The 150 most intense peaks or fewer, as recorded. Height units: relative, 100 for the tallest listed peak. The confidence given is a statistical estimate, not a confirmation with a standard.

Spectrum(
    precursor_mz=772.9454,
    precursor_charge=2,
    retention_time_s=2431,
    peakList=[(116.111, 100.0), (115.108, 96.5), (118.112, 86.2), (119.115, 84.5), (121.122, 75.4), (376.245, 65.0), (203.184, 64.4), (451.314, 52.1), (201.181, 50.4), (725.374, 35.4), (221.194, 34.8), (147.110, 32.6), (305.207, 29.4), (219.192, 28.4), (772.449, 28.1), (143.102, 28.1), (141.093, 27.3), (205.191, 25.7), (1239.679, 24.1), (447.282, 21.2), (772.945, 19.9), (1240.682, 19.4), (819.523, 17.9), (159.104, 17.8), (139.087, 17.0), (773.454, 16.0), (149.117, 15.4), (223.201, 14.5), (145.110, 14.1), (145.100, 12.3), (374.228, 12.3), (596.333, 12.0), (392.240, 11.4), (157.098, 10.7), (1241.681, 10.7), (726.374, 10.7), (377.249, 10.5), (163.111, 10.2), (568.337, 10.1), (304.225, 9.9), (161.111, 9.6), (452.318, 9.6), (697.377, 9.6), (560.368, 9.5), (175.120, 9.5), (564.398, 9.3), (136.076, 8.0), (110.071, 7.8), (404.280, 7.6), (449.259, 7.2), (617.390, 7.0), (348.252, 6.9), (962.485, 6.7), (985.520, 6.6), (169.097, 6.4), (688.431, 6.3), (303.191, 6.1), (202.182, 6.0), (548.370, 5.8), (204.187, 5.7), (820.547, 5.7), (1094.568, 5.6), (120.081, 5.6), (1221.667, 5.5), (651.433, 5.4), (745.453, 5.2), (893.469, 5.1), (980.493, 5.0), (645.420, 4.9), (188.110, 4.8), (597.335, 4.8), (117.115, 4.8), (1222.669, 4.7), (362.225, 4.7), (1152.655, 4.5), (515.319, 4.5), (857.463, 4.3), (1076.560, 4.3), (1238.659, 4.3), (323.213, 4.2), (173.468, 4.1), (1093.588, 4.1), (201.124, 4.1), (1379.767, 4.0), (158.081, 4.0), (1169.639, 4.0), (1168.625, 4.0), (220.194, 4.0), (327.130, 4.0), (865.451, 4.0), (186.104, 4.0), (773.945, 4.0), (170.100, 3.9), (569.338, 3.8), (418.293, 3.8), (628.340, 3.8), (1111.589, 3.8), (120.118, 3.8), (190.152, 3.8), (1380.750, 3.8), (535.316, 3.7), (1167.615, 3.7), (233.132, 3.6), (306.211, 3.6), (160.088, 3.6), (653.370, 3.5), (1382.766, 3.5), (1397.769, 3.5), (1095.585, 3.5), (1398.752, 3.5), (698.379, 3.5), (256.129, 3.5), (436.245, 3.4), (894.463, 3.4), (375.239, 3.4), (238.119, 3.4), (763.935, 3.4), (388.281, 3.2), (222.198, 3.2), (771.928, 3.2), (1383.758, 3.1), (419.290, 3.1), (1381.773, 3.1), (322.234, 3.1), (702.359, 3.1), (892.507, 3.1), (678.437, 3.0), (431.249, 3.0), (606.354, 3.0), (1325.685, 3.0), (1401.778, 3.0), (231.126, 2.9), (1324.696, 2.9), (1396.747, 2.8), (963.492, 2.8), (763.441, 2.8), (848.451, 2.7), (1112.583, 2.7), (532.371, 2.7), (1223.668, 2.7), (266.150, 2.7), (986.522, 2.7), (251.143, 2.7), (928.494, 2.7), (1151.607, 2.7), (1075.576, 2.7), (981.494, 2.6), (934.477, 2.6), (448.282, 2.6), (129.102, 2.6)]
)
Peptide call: (+304.21)-AALGAGFSDK(+304.21), very likely, 90%
Modified residues: an iTRAQ 8-plex tag on the N-terminus and an iTRAQ 8-plex tag on K10 | Chemical formula: C55[13C]14H113N17[15N]2O20 | Mass error: -3.7 ppm | Intensity explained: 42% | Precursor neutral mass: 1543.876 Da | Specificity: one end was not made by the enzyme | Order not shown by the fragments: S8-D9
Identified fragments: 115.108: reporter, 116.111: reporter, 117.115: reporter, 118.112: reporter, 119.115: reporter, 120.118: reporter, 121.122: reporter, 348.252: a1, 376.245: b1, 377.249: b1 iso1, 419.290: a2, 447.282: b2, 448.282: b2 iso1, 451.314: y1, 452.318: y1 iso1, 532.371: a3, 560.368: b3, 617.390: b4, 653.370: y3, 688.431: b5, 745.453: b6, 763.935: parent-H2O^2+, 772.945: parent^2+, 773.454: parent^2+ iso1, 857.463: y5, 892.507: b7, 928.494: y6, 985.520: y7, 986.522: y7 iso1, 1076.560: b9-H2O, 1094.568: b9, 1151.607: y9-H2O, 1169.639: y9

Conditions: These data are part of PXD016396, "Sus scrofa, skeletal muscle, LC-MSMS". Taxonomy: Sus scrofa domesticus. The sample: run type: fraction series; strain: Duroc x Landrace x Large White crossbred; material: longissimus dorsi skeletal muscle; multiplexed diets: control (1.31% lysine), lysine deficiency (0.83% lysine), lysine rescue, pooled reference; fraction: 14. The peptides come from proteins digested with trypsin. Fragment spectra were generated by HCD and measured on Orbitrap Fusion.